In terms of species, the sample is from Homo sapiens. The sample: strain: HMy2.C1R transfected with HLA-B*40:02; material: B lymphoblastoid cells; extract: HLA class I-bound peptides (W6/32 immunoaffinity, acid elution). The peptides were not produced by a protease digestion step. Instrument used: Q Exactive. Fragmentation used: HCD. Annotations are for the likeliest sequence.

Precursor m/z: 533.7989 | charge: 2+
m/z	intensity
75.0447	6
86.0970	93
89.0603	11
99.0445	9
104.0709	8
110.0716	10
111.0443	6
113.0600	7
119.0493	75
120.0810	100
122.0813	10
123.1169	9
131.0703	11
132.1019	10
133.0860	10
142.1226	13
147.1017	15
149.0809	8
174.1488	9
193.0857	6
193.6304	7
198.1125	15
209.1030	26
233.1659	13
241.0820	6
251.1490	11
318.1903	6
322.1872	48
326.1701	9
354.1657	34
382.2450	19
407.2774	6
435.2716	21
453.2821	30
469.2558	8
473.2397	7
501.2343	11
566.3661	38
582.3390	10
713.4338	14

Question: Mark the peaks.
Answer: 120.0810 immonium F | 86.0970 immonium L/I | 322.1872 internal-LAH | 566.3661 y5 | 354.1657 b3 | 453.2821 y4 | 209.1030 internal-AH | 435.2716 y4-H2O | 382.2450 y3 | 713.4338 y6 | 251.1490 internal-HI | 501.2343 b4 | 132.1019 y1 | 110.0716 immonium H | 326.1701 a3 | 469.2558 internal-FLAH | 473.2397 a4 | 241.0820 b2

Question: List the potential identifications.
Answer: [Gln->pyro-Glu]-QELFLAHIL
Chance of being right: 0.99
Could also be: none

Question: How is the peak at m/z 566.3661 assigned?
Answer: m/z: 566.3661 | Ion: y5 | Description: the last 5 residues (LAHIL), charge 1+